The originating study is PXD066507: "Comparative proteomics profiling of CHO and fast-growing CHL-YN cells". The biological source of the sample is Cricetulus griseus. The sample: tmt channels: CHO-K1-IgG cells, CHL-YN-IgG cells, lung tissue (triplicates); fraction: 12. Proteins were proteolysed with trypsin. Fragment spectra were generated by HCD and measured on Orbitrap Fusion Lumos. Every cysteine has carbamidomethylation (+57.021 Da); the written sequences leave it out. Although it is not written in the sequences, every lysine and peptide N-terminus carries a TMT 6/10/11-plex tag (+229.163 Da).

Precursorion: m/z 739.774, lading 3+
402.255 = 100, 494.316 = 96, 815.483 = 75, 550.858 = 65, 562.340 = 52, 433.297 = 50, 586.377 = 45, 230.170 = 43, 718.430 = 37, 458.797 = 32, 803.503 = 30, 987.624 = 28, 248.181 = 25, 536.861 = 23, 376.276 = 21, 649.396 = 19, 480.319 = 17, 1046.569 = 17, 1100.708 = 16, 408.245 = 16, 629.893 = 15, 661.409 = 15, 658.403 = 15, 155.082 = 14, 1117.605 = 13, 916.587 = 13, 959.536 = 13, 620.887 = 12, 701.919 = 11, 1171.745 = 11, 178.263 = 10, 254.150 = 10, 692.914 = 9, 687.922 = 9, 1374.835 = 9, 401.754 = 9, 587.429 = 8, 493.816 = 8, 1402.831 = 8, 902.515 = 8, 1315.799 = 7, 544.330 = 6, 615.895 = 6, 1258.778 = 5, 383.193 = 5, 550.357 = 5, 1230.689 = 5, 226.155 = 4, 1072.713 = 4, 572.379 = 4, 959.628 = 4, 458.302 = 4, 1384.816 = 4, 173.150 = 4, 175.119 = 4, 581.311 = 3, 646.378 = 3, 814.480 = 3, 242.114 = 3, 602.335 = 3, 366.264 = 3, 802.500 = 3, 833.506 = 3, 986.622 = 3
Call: KTDIALASGSPGVEGK 99%
PTMs: only the fixed ones | Explained intensity: 86% | Bonds covered: 14 of 15 | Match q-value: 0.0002 | Observed mass: 2216.300 Da
Peaks accounted for: 155.082: PG internal, 230.170: tag ion, 242.114: GSP internal, 254.150: PGV internal, 376.276: y1, 383.193: PGVE internal, 402.255: b3^2, 408.245: y6^2, 433.297: y2, 458.797: b4^2, 494.316: b5^2, 544.330: y3-H2O, 550.858: b6^2, 562.340: y3, 586.377: b7^2, 587.429: b1, 620.887: b8-H2O^2, 629.893: b8^2, 649.396: b9-H2O^2, 658.403: b9^2, 661.409: y4, 692.914: b10-H2O^2, 701.919: b10^2, 718.430: y5, 803.503: b3, 815.483: y6, 902.515: y7, 916.587: b4, 959.536: y8, 959.628: a5, 987.624: b5, 1046.569: y9, 1072.713: a6, 1100.708: b6, 1117.605: y10, 1171.745: b7, 1230.689: y11, 1258.778: b8, 1315.799: b9, 1374.835: a10, 1384.816: b10-H2O, 1402.831: b10